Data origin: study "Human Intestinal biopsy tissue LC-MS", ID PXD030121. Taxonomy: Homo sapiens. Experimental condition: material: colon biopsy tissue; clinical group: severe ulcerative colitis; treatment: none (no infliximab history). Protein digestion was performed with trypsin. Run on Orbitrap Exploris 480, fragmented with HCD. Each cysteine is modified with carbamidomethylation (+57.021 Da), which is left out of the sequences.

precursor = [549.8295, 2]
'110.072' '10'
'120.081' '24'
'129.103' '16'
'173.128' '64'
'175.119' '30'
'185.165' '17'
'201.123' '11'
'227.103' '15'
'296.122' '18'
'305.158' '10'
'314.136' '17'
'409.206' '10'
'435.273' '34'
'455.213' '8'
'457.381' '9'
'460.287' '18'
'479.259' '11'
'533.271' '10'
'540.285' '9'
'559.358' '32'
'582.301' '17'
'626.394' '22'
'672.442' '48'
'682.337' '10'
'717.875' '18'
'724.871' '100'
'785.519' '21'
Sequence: DPTLLVSVVR
Confidence in the match: confident, 99%
Also possible: none in contention
Modifications: none | Theoretical neutral mass: 1097.6445 Da | Explained intensity: 37% | Bonds covered: 5 of 9 | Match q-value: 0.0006 | Precursor neutral mass: 1097.644 Da | Order not shown by the fragments: D1-T3, S7-V9
Assigned peaks: 175.119 -> y1; 296.122 -> b3-H2O; 314.136 -> b3; 409.206 -> b4-H2O; 435.273 -> y8-NH3^2+; 460.287 -> y4; 559.358 -> y5; 672.442 -> y6; 785.519 -> y7